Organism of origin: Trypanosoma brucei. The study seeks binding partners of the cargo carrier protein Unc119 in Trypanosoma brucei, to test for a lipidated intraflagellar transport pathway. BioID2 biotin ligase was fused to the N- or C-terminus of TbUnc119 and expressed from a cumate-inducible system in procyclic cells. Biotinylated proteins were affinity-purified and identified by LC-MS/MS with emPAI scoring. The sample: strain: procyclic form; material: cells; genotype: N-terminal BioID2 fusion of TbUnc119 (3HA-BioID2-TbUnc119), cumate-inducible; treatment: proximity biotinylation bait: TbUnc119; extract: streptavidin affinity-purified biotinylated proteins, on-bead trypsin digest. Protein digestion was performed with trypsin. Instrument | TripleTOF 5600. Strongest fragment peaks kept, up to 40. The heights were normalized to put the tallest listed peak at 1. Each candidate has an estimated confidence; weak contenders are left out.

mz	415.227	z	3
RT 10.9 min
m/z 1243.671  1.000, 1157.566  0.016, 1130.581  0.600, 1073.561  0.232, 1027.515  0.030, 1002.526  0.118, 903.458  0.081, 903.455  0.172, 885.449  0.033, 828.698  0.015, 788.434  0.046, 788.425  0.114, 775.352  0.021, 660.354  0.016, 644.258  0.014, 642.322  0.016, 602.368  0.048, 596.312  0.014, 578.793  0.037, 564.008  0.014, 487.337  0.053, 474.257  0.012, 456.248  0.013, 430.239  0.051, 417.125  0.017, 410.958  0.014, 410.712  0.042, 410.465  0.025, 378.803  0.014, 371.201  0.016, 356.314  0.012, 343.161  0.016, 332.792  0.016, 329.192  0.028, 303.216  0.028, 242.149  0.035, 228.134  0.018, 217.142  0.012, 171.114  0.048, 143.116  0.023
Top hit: LGAVDGEDAIRK (99%)
Chemical formula: C52H90N16O19; Bonds covered: 8 of 11; Protein's organism: Trypanosoma brucei; Precursor neutral mass: 1242.659 Da; Order not shown by the fragments: G6-E7, A9-I10, R11-K12
Marked peaks:
m/z 1243.671  1.000 = precursor, 1157.566  0.016 = ?, 1130.581  0.600 = y11, 1073.561  0.232 = y10, 1027.515  0.030 = ?, 1002.526  0.118 = y9, 903.458  0.081 = ?, 903.455  0.172 = y8, 885.449  0.033 = y8-H2O, 828.698  0.015 = ?, 788.434  0.046 = ?, 788.425  0.114 = y7, 775.352  0.021 = ?, 660.354  0.016 = ?, 644.258  0.014 = ?, 642.322  0.016 = ?, 602.368  0.048 = y5, 596.312  0.014 = ?, 578.793  0.037 = ?, 564.008  0.014 = ?, 487.337  0.053 = y4, 474.257  0.012 = ?, 456.248  0.013 = b5, 430.239  0.051 = ?, 417.125  0.017 = internal DGED, 410.958  0.014 = ?, 410.712  0.042 = ?, 410.465  0.025 = ?, 378.803  0.014 = ?, 371.201  0.016 = ?, 356.314  0.012 = ?, 343.161  0.016 = internal GAVD, 332.792  0.016 = ?, 329.192  0.028 = ?, 303.216  0.028 = y2, 242.149  0.035 = b3, 228.134  0.018 = internal GAV, 217.142  0.012 = ?, 171.114  0.048 = b2, 143.116  0.023 = a2